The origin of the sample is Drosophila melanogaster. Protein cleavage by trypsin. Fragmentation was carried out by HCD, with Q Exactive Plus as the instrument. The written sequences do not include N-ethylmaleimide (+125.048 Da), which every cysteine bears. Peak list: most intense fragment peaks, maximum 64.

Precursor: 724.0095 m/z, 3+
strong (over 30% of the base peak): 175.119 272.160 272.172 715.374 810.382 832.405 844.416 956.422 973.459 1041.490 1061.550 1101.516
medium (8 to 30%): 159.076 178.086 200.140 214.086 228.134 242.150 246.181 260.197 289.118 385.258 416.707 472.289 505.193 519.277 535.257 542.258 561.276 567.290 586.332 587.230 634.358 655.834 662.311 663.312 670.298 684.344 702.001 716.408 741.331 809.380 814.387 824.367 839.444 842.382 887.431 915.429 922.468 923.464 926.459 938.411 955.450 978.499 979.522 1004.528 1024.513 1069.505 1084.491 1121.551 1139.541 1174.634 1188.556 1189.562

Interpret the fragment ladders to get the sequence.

The precursor at m/z 724.0095 with charge 3+ has a neutral mass of 2169.007 Da.

y fragments, read from the C-terminus, starting with one water and one proton (19.018):
y1 175.119: +156.101 = R
y2 272.172: +97.053 = P
y3 385.258: +113.086 = L/I
y4 472.289: +87.031 = S
y5 586.332: +114.043 = N
y6 715.374: +129.042 = E
y7 844.416: +129.042 = E
y8 973.459: +129.043 = E
y9 1101.516: +128.057 = Q
MH+ minus the last y ion: 1068.50 = a gap (residues unknown)

b ladder, read from the N-terminal end, beginning with a proton (1.007):
b ion 670.298: +669.291 = a gap (residues unknown)
b ion 741.331: +71.033 = A
b ion 842.382: +101.051 = T
b ion 956.422: +114.040 = N
b ion 1069.505: +113.083 = L/I

Result: <gap 669.291>ATNLQEEENSLPR, incomplete where a mass is shown. Each L may be isoleucine.

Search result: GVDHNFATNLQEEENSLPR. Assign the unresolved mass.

669.291 Da is GVDHNF, whose residues add up to 669.287.
The whole peptide comes to 2169.009 Da, against 2169.007 measured.

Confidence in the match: very strong, 99%
Annotated peaks: 973.459: y8 | 272.172: y2 | 844.416: y7 | 956.422: b9 | 715.374: y6 | 175.119: y1 | 1101.516: y9 | 741.331: b7 | 535.257: b10(2+) | 955.450: y8-H2O | 586.332: y5 | 1069.505: b10 | 1084.491: y9-NH3 | 242.150: int LQ | 385.258: y3 | 670.298: b6 | 842.382: b8 | 472.289: y4 | 542.258: y9-H2O(2+) | 938.411: b9-H2O | 228.134: y4-NH3(2+) | 824.367: b8-H2O | 814.387: a8